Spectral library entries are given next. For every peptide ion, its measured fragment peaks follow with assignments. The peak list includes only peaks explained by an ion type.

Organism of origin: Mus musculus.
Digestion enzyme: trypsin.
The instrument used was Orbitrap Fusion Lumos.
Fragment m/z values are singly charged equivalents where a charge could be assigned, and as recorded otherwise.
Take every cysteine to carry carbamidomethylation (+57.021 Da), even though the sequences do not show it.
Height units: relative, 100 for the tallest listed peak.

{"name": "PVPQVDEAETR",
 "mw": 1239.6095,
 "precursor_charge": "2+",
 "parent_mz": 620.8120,
 "mass": [169.134, 175.119, 197.129, 198.124, 201.087, 226.119, 228.135, 276.168, 294.183, 325.188, 440.214, 465.221, 474.224, 476.249, 605.292, 720.318, 819.385, 930.421, 947.444, 1027.474, 1044.498],
 "ab": [18, 5, 5, 3, 2, 19, 10, 7, 9, 4, 2, 3, 3, 4, 8, 16, 38, 5, 12, 15, 100],
 "label": ["a2", "y1", "b2", "PQ-CO internal", "EA internal", "PQ internal", "QV internal", "y2", "b3", "VPQ internal", "PQVD internal", "y8-H2O++", "y8++", "y4", "y5", "y6", "y7", "y8-NH3", "y8", "y9-NH3", "y9"]}
Certainty: near certain

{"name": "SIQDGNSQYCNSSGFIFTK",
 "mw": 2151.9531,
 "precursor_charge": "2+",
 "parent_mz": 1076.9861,
 "mass": [173.128, 201.122, 244.094, 248.160, 329.181, 395.230, 444.209, 508.316, 712.403, 799.437, 886.460, 1000.512, 1160.532, 1323.602, 1451.640, 1538.709, 1807.766],
 "ab": [48, 13, 22, 32, 12, 88, 10, 26, 36, 36, 21, 44, 56, 100, 24, 20, 11],
 "label": ["a2", "b2", "QD internal", "y2", "b3", "y3", "b4", "y4", "y6", "y7", "y8", "y9", "y10", "y11", "y12", "y13", "y16-NH3"]}
Certainty: near certain